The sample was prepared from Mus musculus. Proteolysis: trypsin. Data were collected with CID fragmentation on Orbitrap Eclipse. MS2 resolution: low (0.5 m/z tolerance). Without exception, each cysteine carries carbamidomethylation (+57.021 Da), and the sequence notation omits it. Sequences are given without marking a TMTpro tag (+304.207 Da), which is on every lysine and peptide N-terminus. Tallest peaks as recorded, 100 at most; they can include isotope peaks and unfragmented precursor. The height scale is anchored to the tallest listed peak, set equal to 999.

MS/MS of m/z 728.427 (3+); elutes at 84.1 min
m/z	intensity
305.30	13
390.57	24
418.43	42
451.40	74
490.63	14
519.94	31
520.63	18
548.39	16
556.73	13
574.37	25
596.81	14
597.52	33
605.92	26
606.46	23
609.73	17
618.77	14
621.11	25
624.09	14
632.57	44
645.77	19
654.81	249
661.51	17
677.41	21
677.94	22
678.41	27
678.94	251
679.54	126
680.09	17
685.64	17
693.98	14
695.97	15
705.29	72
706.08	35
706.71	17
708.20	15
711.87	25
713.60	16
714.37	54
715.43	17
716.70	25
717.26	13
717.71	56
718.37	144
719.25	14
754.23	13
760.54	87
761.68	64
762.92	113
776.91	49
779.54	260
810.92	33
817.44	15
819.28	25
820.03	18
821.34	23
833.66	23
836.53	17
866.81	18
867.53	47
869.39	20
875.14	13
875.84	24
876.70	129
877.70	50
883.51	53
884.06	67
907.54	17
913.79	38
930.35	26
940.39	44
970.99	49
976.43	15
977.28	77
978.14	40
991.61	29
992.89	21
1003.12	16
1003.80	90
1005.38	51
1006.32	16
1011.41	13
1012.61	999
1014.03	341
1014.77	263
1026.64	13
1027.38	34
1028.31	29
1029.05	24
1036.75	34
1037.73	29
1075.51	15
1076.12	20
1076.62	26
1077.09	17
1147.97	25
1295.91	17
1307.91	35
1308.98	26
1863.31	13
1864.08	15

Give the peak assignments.
451.40 y1 +K, 678.41 y3 +NI, 876.70 y5 +PT, 991.61 y6 +D, 574.37 y7^2 +R, 883.51 y12^2, 418.43 b1 +I, 632.57 b3 +TI, 1036.75 b6 +FQE, 1307.91 b8 +RD, 654.81 b8^2, 779.54 y4 or b4, 877.70 y5 13C, 1308.98 b8 13C

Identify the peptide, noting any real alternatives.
{"ITIFQERDPTNIK": "secure, 99%"}